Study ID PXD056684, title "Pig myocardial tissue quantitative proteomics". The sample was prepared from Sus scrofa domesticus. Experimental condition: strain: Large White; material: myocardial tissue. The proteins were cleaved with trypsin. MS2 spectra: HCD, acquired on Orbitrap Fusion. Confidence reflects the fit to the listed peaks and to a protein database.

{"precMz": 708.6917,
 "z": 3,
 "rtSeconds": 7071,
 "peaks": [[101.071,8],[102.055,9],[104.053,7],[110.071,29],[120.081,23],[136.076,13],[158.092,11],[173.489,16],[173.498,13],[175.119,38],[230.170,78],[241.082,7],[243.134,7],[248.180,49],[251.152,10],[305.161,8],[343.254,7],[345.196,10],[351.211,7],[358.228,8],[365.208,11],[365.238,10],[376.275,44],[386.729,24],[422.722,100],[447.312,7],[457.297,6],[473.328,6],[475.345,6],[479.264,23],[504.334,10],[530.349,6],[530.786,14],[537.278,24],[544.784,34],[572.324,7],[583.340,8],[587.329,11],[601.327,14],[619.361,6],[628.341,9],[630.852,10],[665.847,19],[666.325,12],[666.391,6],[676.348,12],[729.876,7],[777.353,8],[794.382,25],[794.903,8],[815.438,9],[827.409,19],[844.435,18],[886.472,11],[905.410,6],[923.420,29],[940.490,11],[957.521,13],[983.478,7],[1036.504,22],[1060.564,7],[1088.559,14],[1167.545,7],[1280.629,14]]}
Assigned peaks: 101.071 is Q immonium; 102.055 is E immonium; 104.053 is M immonium; 120.081 is F immonium; 158.092 is y1-NH3; 175.119 is y1; 230.170 is cleaved tag; 243.134 is int. LE; 251.152 is b2^2; 305.161 is y2-NH3; 345.196 is b1; 365.208 is b4^2; 422.722 is b5^2; 479.264 is b6^2; 537.278 is y4; 544.784 is b7^2; 583.340 is b3-NH3; 601.327 is b8^2; 665.847 is b9^2; 666.325 is y5; 729.876 is b10^2; 777.353 is y6-NH3; 794.382 is y6; 827.409 is b5-NH3; 844.435 is b5; 905.410 is y7-H2O; 923.420 is y7; 940.490 is b6-NH3; 957.521 is b6; 1036.504 is y8; 1060.564 is a7; 1088.559 is b7; 1167.545 is y9; 1280.629 is y10
Likeliest peptide: (+229.16)-DRVEDLMLEQESQFR - 0.99
Chemical formula: C87[13C]4H147N24[15N]O31S | Share of listed intensity explained: 64%